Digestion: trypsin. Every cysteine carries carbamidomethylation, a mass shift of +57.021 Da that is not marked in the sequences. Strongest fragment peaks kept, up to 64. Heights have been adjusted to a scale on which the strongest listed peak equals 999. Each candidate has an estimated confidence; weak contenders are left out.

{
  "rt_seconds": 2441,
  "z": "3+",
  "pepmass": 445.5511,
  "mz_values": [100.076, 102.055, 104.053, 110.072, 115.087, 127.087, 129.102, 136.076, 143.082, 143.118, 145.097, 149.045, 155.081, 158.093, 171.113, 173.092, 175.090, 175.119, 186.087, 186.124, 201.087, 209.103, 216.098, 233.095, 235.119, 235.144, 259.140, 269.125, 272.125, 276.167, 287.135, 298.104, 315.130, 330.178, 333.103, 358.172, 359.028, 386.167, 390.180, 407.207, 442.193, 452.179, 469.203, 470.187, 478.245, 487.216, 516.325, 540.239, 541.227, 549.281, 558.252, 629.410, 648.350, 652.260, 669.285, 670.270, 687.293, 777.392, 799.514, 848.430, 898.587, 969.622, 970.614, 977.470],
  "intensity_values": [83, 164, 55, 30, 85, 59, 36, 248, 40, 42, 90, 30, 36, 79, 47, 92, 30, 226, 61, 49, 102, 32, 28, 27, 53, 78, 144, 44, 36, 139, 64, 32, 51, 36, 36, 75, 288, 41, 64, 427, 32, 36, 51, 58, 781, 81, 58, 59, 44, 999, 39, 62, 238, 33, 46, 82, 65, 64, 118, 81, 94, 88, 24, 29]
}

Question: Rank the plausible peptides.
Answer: ATNAEAEVAAMTR (99%)

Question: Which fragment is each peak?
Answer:
y1 +R	175.119
y2 +T	276.167
y3 +M	407.207
y4 +A	478.245
y5 +A	549.281
y6 +V	648.350
y7 +E	777.392
y8 +A	848.430
y9 +E	977.470
b2 +AT	173.092
b3 +N	287.135
b4 +A	358.172
b5 +E	487.216
b6 +A	558.252
b7 +E	687.293
y1-NH3	158.093
y3-NH3	390.180
b2-H2O	155.081
b3-H2O	269.125
b5-H2O	469.203
b5-NH3	470.187
b6-H2O	540.239
b6-NH3	541.227
b7-H2O	669.285
b7-NH3	670.270
a2	145.097
a3	259.140
a4	330.178
AA-CO internal	115.087
AA internal	143.082
VA-CO internal	143.118
VA internal	171.113
NA internal	186.087
AE internal	201.087
TN internal	216.098
MT internal	233.095
AEA internal	272.125
NAE internal	315.130
NAEA internal	386.167
immonium E	102.055
immonium M	104.053
Another precursor seems to contribute: VYNVTPHAVGIIVNKR [z=4] - y4 516.325, y5 629.410, y7 799.514, y8 898.587, y9 969.622